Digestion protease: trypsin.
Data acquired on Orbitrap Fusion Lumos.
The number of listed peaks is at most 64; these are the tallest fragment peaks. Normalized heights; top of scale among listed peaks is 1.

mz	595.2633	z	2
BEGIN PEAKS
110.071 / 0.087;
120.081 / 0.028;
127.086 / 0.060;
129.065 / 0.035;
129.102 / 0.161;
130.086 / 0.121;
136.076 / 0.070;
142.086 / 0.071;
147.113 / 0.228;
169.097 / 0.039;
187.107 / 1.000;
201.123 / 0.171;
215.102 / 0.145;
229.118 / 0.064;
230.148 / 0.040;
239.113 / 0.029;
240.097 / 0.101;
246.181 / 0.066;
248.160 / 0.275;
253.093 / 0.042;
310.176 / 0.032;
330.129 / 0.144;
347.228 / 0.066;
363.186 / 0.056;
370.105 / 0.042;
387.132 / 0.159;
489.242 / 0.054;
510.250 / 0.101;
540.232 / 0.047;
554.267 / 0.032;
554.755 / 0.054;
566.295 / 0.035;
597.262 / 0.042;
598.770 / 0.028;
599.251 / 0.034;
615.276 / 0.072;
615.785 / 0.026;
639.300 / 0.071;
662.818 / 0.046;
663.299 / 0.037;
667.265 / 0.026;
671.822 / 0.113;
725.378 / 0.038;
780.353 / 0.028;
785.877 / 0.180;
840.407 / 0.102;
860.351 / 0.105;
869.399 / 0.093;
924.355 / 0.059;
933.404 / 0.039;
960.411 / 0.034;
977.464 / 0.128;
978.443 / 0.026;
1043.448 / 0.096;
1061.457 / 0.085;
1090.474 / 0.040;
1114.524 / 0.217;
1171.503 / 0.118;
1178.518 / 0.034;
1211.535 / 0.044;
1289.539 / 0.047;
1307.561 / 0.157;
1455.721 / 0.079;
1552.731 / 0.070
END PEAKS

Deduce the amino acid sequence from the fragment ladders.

The neutral mass is 1188.512 Da for the 2+ precursor at m/z 595.2633.

With water plus a proton (19.018) as the starting point, the y ladder from the C-terminus reads:
y1 147.113: +128.095 = K
y2 248.160: +101.047 = T
y3 363.186: +115.026 = D
y4 510.250: +147.064 = F
y5 639.300: +129.050 = E
y7 933.404: +294.104 = possibly F + M(+15.99), or M + Y (order not shown)
y8 1061.457: +128.053 = Q
Last y ion to whole peptide (MH+): 128.06 = Q

From these steps alone: QQ[gap 294.104]EFDTK.

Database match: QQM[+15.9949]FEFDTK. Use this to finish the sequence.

- M[+15.9949]F: calculated 294.104, observed 294.104
Its calculated mass is 1188.512 Da, and the precursor gives 1188.512.

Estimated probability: 0.99
Matched peaks: 120.081: F immonium | 129.102: y1-H2O | 130.086: y1-NH3 | 147.113: y1 | 230.148: y2-H2O | 239.113: b2-H2O | 240.097: b2-NH3 | 248.160: y2 | 363.186: y3 | 387.132: b3-NH3 | 510.250: y4 | 639.300: y5 | 869.399: y7-CH4SO | 924.355: b7-H2O | 933.404: y7 | 1043.448: y8-H2O | 1061.457: y8